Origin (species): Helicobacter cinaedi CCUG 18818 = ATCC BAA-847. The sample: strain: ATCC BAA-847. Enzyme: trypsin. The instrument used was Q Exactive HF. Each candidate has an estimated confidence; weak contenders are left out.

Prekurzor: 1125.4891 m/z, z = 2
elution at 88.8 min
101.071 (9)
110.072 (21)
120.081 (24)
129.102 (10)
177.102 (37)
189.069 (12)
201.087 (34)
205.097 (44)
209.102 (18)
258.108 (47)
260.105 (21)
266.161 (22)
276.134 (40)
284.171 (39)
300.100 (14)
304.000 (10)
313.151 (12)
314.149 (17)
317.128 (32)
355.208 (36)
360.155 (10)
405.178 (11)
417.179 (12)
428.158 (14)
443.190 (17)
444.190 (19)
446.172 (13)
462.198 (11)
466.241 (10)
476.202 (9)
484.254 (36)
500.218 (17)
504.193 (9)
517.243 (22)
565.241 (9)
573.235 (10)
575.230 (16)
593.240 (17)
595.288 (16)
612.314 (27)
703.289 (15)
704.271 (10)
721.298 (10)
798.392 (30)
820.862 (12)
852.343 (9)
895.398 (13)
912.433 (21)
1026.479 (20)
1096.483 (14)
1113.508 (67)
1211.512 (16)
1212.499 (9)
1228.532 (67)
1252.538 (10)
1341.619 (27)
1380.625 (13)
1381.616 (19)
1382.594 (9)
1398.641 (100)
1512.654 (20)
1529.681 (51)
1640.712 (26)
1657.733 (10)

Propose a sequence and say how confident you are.
1. GFAEGMQMGLDSNNWQEAHK [confident, 99%]

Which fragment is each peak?
101.071: imm(Q) | 110.072: imm(H) | 120.081: imm(F) | 129.102: y1-H2O | 177.102: a2 | 189.069: internal GM | 201.087: internal AE | 205.097: b2 | 209.102: internal AH | 258.108: internal QE | 260.105: internal MQ | 266.161: y2-H2O | 276.134: b3 | 284.171: y2 | 317.128: internal GMQ | 355.208: y3 | 405.178: b4 | 417.179: internal MGLD | 444.190: b5-H2O | 446.172: internal EGMQ | 462.198: b5 | 466.241: y4-H2O | 484.254: y4 | 565.241: a6 | 575.230: b6-H2O | 593.240: b6 | 595.288: y5-NH3 | 612.314: y5 | 703.289: b7-H2O | 704.271: b7-NH3 | 721.298: b7 | 798.392: y6 | 820.862: y14-NH3++ | 852.343: b8 | 895.398: y7-NH3 | 912.433: y7 | 1026.479: y8 | 1096.483: y9-NH3 | 1113.508: y9 | 1211.512: y10-NH3 | 1228.532: y10 | 1341.619: y11 | 1380.625: y12-H2O | 1381.616: y12-NH3 | 1398.641: y12 | 1512.654: y13-NH3 | 1529.681: y13 | 1640.712: y14-NH3 | 1657.733: y14

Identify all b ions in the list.
b2, b3, b4, b5, b6, b7 and b8.

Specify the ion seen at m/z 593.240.
mz=593.240; ion=b6; description=the first 6 residues (GFAEGM), charge 1+

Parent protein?
Cytochrome c biogenesis protein (HCBAA847_0117, A0AAI8QFX9), residues 586 to 605; it is shared, with other genes numbering 1.

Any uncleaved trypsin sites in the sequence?
Zero missed sites.